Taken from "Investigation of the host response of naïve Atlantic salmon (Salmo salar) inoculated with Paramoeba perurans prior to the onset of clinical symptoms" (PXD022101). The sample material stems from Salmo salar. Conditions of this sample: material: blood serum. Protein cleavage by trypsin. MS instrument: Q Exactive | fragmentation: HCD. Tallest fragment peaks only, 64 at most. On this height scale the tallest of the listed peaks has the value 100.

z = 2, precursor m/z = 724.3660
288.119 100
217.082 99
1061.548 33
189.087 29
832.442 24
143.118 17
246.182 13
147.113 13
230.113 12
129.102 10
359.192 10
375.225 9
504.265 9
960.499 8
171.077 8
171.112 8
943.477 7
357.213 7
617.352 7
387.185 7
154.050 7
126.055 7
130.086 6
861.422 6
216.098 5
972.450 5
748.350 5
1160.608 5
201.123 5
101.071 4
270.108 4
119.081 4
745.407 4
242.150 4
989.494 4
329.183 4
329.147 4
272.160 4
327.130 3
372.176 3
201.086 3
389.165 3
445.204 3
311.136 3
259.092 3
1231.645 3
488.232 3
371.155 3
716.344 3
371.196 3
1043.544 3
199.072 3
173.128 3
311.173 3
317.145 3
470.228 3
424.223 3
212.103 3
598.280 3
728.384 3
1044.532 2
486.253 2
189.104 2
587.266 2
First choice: SEAVTQSQLEEVK
P(correct): 0.99
Error: -1.9 ppm
Matched intensity: 87%
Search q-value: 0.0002
Neutral mass: 1446.717 Da
Order not fixed by the main ion series: S1-E2
Matched peaks: 101.071: imm(Q) | 129.102: y1-H2O | 130.086: y1-NH3 | 143.118: int AV-CO | 147.113: y1 | 171.112: int AV | 173.128: int VT-CO | 189.087: a2 | 199.072: b2-H2O | 201.086: int EA | 201.123: int VT | 212.103: int TQ-H2O | 216.098: int QS | 217.082: b2 | 230.113: int TQ | 242.150: int QL | 246.182: y2 | 259.092: int EE | 270.108: b3-H2O | 272.160: int AVT | 288.119: b3 | 311.173: int VTQ-H2O | 317.145: int TQS | 329.183: int VTQ | 357.213: y3-H2O | 359.192: a4 | 372.176: int LEE | 375.225: y3 | 387.185: b4 | 445.204: int TQSQ | 470.228: b5-H2O | 486.253: y4-H2O | 488.232: b5 | 504.265: y4 | 598.280: b6-H2O | 617.352: y5 | 728.384: y6-NH3 | 745.407: y6 | 832.442: y7 | 943.477: y8-NH3 | 960.499: y8 | 1043.544: y9-H2O | 1044.532: y9-NH3 | 1061.548: y9 | 1160.608: y10 | 1231.645: y11